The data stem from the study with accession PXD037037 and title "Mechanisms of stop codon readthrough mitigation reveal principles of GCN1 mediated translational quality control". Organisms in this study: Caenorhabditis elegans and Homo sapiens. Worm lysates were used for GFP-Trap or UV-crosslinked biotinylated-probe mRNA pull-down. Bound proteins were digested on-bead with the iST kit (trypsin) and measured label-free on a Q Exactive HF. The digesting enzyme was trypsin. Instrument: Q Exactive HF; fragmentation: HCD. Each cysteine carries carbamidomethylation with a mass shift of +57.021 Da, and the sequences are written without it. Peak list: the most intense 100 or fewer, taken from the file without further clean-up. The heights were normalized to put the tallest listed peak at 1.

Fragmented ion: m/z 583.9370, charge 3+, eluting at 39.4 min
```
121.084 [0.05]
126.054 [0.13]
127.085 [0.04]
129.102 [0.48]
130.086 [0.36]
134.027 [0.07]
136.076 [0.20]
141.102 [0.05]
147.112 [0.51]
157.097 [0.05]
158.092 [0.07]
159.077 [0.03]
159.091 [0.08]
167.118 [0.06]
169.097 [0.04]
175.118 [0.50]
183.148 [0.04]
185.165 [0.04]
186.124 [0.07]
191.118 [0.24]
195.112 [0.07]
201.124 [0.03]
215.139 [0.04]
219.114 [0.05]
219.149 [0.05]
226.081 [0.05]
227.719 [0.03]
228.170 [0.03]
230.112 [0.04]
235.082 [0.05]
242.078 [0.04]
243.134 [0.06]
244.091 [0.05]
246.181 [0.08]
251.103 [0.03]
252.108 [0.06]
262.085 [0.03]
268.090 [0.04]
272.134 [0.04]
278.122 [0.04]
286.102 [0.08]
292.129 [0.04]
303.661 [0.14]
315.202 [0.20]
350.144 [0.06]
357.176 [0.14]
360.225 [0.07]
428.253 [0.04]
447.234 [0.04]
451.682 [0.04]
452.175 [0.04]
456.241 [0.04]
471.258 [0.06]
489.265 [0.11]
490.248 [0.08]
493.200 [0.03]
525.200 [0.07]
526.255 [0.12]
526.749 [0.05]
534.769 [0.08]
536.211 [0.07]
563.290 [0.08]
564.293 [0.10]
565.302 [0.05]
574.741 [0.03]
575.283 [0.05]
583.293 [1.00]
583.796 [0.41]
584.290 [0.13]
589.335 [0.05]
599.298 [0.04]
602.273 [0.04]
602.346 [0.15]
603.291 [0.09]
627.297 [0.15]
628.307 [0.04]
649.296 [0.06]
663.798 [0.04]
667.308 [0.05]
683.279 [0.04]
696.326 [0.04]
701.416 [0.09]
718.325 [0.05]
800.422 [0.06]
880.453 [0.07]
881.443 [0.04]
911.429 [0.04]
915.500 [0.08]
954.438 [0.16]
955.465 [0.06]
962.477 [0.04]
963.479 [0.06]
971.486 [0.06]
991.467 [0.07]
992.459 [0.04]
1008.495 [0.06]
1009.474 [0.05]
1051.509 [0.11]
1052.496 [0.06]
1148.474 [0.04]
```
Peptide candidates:
* AFDRHCN(+0.98)M(+15.99)VLENVK - very high, 99%
Modifications: deamidation on N7 and oxidation on M8
Molecular formula: C73H116N22O24S2
Theoretical neutral mass: 1748.7974 Da
Mass error: -4.7 ppm
Share of listed intensity explained: 30%
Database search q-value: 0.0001
Precursor neutral mass: 1748.789 Da
What each peak is: {"129.102": "y1-H2O", "130.086": "y1-NH3", "147.112": "y1", "191.118": "a2", "219.114": "b2", "228.170": "y2-H2O", "246.181": "y2", "357.176": "int LEN", "360.225": "y3", "451.682": "b7^2+", "471.258": "y4-H2O", "489.265": "y4", "490.248": "b4", "525.200": "b8^2+", "574.741": "b9^2+", "602.346": "y5", "627.297": "b5", "701.416": "y6", "963.479": "y8", "1148.474": "b9"}